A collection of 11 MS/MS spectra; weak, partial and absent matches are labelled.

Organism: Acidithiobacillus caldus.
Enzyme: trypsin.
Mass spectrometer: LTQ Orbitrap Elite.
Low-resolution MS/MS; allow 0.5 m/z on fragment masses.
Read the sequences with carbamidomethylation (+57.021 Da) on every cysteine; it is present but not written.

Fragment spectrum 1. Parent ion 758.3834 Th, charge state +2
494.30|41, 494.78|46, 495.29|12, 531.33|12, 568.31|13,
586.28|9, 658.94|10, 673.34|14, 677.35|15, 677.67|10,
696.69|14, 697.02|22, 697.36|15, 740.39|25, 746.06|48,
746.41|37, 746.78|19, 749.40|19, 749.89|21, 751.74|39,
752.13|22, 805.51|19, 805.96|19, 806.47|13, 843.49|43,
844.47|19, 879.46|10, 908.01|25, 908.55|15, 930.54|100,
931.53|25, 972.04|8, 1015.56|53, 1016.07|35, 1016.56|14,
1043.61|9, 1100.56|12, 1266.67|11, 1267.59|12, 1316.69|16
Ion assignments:
- 746.41: y6
- 843.49: y7
- 930.54: y8
- 1043.61: y9
- 1100.56: y10
- 1316.69: y12
- 658.94: y12++
- 586.28: b6
- 673.34: b7
- 568.31: b6-H2O
- 749.40: p-H2O++
- 844.47: y7 M+1
- 931.53: y8 M+1
Plausible peptides:
* AQSEGISPETLVER	90%
Molecular formula: C63H106N18O25

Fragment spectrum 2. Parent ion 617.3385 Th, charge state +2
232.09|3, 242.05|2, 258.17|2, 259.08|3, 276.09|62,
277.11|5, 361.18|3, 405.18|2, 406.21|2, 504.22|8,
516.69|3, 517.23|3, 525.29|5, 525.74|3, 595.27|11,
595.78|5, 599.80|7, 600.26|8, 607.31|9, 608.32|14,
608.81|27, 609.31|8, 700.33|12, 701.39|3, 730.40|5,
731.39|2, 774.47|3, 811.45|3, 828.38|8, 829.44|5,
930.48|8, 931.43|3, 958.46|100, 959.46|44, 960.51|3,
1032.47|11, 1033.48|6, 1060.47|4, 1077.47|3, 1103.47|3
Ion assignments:
- 276.09: y2
- 405.18: y3
- 504.22: y4
- 525.29: y9++
- 242.05: b3
- 517.23: b5
- 730.40: b7
- 829.44: b8
- 958.46: b9
- 258.17: y2-H2O
- 259.08: y2-NH3
- 700.33: y6-NH3
- 828.38: y7-NH3
- 1032.47: y9-NH3
- 1103.47: y10-NH3
- 811.45: b8-H2O
- 361.18: a4
- 930.48: a9
- 608.32: p-H2O++
- 701.39: y6-NH3 M+1
- 731.39: b7 M+1
- 959.46: b9 M+1
- 1033.48: y9-NH3 M+1
Plausible peptides:
* IAGFQGRVETR	99%
Molecular formula: C53H88N18O16

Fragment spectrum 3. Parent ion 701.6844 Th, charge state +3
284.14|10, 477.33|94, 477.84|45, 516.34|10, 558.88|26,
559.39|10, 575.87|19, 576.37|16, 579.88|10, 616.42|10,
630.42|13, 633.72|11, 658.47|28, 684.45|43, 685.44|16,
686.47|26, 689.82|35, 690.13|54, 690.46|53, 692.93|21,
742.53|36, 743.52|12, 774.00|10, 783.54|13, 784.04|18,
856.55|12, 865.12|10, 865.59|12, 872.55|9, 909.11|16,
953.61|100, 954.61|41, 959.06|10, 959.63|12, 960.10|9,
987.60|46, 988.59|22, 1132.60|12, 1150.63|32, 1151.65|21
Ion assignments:
- 516.34: y5
- 742.53: y7
- 856.55: y8
- 953.61: y9
- 477.33: y9++
- 558.88: y10++
- 616.42: y11++
- 774.00: y14++
- 872.55: b8
- 987.60: b9
- 1150.63: b10
- 575.87: b10++
- 865.12: y16-H2O++
- 686.47: b6-H2O
- 783.54: b7-H2O
- 1132.60: b10-H2O
- 743.52: y7 M+1
- 954.61: y9 M+1
- 988.59: b9 M+1
- 1151.65: b10 M+1
Plausible peptides:
* QVEVTFPADYPNPELAGQK	90%
Molecular formula: C95H143N23O31

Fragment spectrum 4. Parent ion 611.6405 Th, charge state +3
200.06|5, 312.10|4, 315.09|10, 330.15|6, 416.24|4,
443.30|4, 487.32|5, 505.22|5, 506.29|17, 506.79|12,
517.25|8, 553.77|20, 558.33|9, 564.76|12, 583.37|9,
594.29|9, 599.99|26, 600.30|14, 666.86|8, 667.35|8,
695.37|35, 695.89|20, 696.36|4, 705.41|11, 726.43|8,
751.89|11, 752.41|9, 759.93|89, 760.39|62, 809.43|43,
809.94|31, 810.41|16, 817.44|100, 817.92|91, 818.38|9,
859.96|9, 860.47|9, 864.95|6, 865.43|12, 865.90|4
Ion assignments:
- 416.24: y3
- 487.32: y4
- 558.33: y5
- 705.41: y6
- 517.25: y9++
- 759.93: y13++
- 817.44: y14++
- 200.06: b2
- 315.09: b3
- 564.76: b10++
- 860.47: y8-NH3
Plausible peptides:
* AQDPEQMRTAFAALQR	90%
Molecular formula: C77H125N25O25S

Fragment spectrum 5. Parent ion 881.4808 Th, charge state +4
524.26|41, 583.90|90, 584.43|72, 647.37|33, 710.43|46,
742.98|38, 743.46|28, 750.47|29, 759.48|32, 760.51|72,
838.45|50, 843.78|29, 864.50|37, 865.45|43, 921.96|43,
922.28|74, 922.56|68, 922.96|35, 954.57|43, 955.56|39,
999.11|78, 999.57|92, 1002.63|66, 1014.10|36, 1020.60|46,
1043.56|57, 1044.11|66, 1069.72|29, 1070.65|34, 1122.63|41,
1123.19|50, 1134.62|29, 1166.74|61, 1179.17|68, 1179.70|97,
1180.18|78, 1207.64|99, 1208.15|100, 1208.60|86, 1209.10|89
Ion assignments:
- 760.51: y8
- 1069.72: y11
- 1166.74: y12
- 922.28: y18++
- 524.26: b6
- 742.98: b15++
- 1122.63: b22++
- 1179.17: b23++
- 954.57: y10-H2O
Plausible peptides:
* AGIKPGDVIVSFDGQPVYNSAQLPPLVGALPAGFK	60%

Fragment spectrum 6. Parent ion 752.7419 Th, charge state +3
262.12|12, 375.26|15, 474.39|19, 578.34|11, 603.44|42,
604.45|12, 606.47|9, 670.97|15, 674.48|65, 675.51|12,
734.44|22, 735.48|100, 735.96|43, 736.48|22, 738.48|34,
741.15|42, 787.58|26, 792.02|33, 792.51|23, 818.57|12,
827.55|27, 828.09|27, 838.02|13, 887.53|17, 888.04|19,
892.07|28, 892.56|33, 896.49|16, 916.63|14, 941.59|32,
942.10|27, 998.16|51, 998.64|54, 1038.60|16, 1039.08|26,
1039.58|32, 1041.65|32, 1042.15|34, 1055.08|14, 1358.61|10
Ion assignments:
- 262.12: y2
- 375.26: y3
- 474.39: y4
- 603.44: y5
- 674.48: y6
- 787.58: y7
- 916.63: y8
- 606.47: b11++
- 670.97: b12++
- 735.48: b13++
- 792.02: b14++
- 827.55: b15++
- 892.07: b16++
- 941.59: b17++
- 998.16: b18++
- 1041.65: b19++
- 818.57: b15-H2O++
- 604.45: y5 M+1
- 675.51: y6 M+1
Plausible peptides:
* APTLLRTEVTEEEIAEVISR	90%
Molecular formula: C97H166N26O35

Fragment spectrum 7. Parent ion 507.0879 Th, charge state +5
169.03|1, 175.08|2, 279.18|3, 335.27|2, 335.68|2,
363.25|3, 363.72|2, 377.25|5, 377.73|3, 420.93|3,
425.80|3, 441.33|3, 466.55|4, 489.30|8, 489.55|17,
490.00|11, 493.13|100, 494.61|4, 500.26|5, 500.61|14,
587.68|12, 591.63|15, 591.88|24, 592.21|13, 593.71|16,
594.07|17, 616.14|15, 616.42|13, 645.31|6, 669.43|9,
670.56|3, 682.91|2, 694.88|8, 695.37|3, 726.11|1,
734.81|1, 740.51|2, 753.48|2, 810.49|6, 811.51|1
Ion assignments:
- 669.43: y6
- 335.27: y6++
- 694.88: y13++
- 594.07: y17+++
- 279.18: b5++
- 753.48: b7
- 377.25: b7++
- 425.80: b8++
- 441.33: y4-NH3
- 810.49: y8-NH3
- 670.56: y6 M+1
- 811.51: y8-NH3 M+1
Plausible peptides:
* APYPKPVPPPVKPAQHSAPNTPLK	90%
Molecular formula: C119H187N31O30

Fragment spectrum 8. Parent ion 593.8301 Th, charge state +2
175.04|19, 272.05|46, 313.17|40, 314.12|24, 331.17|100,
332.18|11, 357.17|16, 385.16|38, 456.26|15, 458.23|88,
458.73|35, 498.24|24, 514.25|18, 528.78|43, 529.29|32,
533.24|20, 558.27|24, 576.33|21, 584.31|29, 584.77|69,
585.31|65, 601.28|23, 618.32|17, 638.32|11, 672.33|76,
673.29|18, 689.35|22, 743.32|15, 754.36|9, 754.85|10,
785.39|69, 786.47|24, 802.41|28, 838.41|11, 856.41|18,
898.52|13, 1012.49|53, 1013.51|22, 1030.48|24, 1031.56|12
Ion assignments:
- 175.04: y1
- 331.17: y2
- 618.32: y5
- 689.35: y6
- 802.41: y7
- 458.23: y8++
- 558.27: y10++
- 272.05: b3
- 385.16: b4
- 498.24: b5
- 856.41: b9
- 1012.49: b10
- 313.17: y2-H2O
- 514.25: y4-NH3
- 601.28: y5-NH3
- 672.33: y6-NH3
- 785.39: y7-NH3
- 898.52: y8-NH3
- 638.32: b7-H2O
- 838.41: b9-H2O
- 357.17: a4
- 584.77: p-H2O++
- 673.29: y6-NH3 M+1
- 786.47: y7-NH3 M+1
- 1013.51: b10 M+1
Plausible peptides:
* AAEIIASAERR	99%
Molecular formula: C49H87N17O17

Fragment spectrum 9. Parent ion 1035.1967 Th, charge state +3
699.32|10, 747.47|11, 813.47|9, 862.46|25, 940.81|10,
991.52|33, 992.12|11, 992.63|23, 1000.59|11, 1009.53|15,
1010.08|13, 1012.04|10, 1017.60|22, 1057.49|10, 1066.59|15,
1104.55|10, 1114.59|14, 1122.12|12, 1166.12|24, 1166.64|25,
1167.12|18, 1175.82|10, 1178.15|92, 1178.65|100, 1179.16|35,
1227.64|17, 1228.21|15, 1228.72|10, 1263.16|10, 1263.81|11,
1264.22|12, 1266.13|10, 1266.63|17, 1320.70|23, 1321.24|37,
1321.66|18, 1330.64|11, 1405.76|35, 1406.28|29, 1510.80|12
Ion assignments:
- 747.47: y7
- 862.46: y8
- 991.52: y9
- 1104.55: y10
- 1017.60: b9
- 1000.59: b19++
- 1057.49: b20++
- 1227.64: b23++
- 1263.16: b24++
- 1114.59: b10-H2O
Plausible peptides:
* FADWSALLLDQAILAEGGQLEDPASFVAR	60%

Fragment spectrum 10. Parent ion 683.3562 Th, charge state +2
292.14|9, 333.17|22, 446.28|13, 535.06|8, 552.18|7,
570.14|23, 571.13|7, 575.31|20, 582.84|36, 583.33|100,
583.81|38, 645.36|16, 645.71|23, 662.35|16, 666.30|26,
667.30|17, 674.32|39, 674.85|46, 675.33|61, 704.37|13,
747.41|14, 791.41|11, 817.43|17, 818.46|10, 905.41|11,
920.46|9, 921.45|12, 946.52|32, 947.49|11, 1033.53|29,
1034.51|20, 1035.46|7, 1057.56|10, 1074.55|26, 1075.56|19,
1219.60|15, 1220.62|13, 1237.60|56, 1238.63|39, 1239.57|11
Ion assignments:
- 333.17: y2
- 446.28: y3
- 575.31: y4
- 704.37: y5
- 817.43: y6
- 946.52: y7
- 1074.55: y8
- 1237.60: y9
- 292.14: b2
- 662.35: b5
- 791.41: b6
- 920.46: b7
- 1033.53: b8
- 1219.60: b9
- 1057.56: y8-NH3
- 645.36: b5-NH3
- 674.32: p-H2O++
- 675.33: p-NH3++
- 818.46: y6 M+1
- 947.49: y7 M+1
- 1034.51: b8 M+1
- 1075.56: y8 M+1
- 1238.63: y9 M+1
Plausible peptides:
* KYQELEEIWK	99%
Molecular formula: C64H96N14O19

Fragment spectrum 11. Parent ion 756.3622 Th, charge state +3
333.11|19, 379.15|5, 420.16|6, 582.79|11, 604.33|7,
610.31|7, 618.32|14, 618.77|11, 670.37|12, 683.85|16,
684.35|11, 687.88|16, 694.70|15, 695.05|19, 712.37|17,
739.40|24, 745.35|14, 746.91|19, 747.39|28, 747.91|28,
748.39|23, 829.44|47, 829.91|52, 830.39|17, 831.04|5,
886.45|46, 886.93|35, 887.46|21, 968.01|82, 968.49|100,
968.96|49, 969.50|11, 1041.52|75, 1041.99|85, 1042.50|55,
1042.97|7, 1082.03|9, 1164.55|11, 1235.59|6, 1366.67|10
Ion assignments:
- 379.15: y6++
- 687.88: y12++
- 745.35: y13++
- 829.91: y15++
- 886.45: y16++
- 968.01: y17++
- 1041.99: y18++
- 695.05: y18+++
- 333.11: b3
- 610.31: b5
- 739.40: y6-H2O
- 746.91: b14-H2O++
Plausible peptides:
* NAFYNPADGGTRFVPNAHYR	90%
Molecular formula: C102H143N31O29